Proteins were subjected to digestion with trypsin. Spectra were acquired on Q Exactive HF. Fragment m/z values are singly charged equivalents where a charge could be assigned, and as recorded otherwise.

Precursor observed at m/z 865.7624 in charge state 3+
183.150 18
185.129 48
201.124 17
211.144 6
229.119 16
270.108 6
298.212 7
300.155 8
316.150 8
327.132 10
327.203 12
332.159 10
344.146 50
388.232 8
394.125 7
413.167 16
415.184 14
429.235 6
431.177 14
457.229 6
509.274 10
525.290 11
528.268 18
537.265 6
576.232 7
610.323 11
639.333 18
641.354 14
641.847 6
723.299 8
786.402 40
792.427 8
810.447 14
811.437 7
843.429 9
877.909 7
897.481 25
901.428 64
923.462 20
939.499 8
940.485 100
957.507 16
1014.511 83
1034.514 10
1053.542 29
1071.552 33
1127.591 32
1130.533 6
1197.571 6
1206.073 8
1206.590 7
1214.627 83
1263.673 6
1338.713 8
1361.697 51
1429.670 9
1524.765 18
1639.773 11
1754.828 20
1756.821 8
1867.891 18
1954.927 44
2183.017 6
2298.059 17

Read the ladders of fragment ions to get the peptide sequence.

Precursor m/z 865.7624, charge 3+, neutral mass 2594.265 Da.

The y series goes from the C-terminus, and its starting value is water plus a proton (19.018):
y? 388.232: +369.214 = an open gap
y? 525.290: +137.058 = H
y? 639.333: +114.043 = N
y? 786.402: +147.069 = F
y? 901.428: +115.026 = D
y? 1014.511: +113.083 = L/I
y? 1127.591: +113.080 = L/I
y? 1214.627: +87.036 = S
y? 1361.697: +147.070 = F
y? 1524.765: +163.068 = Y
y? 1639.773: +115.008 = D
y? 1867.891: +228.118 = a gap consistent with D + L/I, or E + V
y? 1954.927: +87.036 = S
y? 2298.059: +343.132 = an open gap
Difference between MH+ and the last y ion: 297.21 = an open gap

Reading the b ions from the N-terminus, with a proton (1.007) as the start:
b2 185.129: +184.122 = a gap consistent with A + L/I
b3 298.212: +113.083 = L/I
b5 528.268: +230.056 = tentatively D + D
b6 641.354: +113.086 = L/I

Putting the steps together: <gap 184.122>L<gap 230.056>LS<gap 228.118>DYFSLLDFNH<gap 369.214>. This is not a full sequence. Each L may be isoleucine.

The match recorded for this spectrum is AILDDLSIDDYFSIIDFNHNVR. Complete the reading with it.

AI accounts for the 184.122 gap (calc. 184.121).
DD accounts for the 230.056 gap (calc. 230.054).
ID accounts for the 228.118 gap (calc. 228.111).
NVR accounts for the 369.214 gap (calc. 369.212).
Calculated mass 2594.265 Da; observed 2594.265 Da.

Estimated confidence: confident, 99%
Ions assigned: 388.232 is y3; 525.290 is y4; 639.333 is y5; 786.402 is y6; 901.428 is y7; 1014.511 is y8; 1127.591 is y9; 1214.627 is y10; 1361.697 is y11; 1524.765 is y12; 1639.773 is y13; 1754.828 is y14; 877.909 is y14(2+); 1867.891 is y15; 1954.927 is y16; 1034.514 is y17(2+); 2183.017 is y18; 2298.059 is y19; 1206.073 is y20(2+); 185.129 is b2; 298.212 is b3; 528.268 is b5; 641.354 is b6; 1197.571 is y20-17(2+); 201.124 is int LS; 229.119 is int LD; 316.150 is int DLS; 344.146 is int LDD; 394.125 is int DDY; 429.235 is int DLSI; 431.177 is int DDLS; 457.229 is int ILDD